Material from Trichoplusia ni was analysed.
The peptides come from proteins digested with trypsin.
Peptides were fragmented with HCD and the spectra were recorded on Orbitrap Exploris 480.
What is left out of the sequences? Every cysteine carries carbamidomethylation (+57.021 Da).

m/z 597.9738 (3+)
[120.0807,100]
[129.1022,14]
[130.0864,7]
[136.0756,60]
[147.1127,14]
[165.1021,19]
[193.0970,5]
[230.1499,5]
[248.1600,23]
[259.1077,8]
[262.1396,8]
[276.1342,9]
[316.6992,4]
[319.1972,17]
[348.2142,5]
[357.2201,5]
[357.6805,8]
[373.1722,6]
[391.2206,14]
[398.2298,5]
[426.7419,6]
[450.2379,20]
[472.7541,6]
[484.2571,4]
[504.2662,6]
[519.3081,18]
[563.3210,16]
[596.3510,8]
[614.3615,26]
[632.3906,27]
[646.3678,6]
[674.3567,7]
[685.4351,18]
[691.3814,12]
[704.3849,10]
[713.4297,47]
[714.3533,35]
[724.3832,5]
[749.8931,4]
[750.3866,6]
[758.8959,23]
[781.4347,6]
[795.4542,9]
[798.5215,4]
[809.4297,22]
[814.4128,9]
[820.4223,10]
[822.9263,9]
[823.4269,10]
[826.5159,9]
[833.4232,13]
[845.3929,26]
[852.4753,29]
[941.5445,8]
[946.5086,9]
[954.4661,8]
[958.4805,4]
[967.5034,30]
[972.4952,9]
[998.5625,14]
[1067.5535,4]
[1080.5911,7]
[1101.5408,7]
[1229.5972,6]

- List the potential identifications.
  FQLRTYYEQIMATK (prob. 0.99)

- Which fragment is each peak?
  imm(F) (120.0807), y1-H2O (129.1022), y1-NH3 (130.0864), imm(Y) (136.0756), y1 (147.1127), y2-H2O (230.1499), y2 (248.1600), b2-NH3 (259.1077), b2 (276.1342), y3 (319.1972), y4 (450.2379), y5 (563.3210), b5 (646.3678), y6-NH3 (674.3567), y6 (691.3814), y12-H2O²⁺ (749.8931), y12-NH3²⁺ (750.3866), y12²⁺ (758.8959), a6 (781.4347), b6 (809.4297), y7 (820.4223), y13²⁺ (822.9263), y13²⁺+i (823.4269), b7 (972.4952), b8 (1101.5408), b9 (1229.5972)

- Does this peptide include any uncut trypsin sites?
  Missed cleavage count: 1; located after R4.

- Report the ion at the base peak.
  At m/z 120.0807: imm(F), corresponding to the immonium ion of phenylalanine.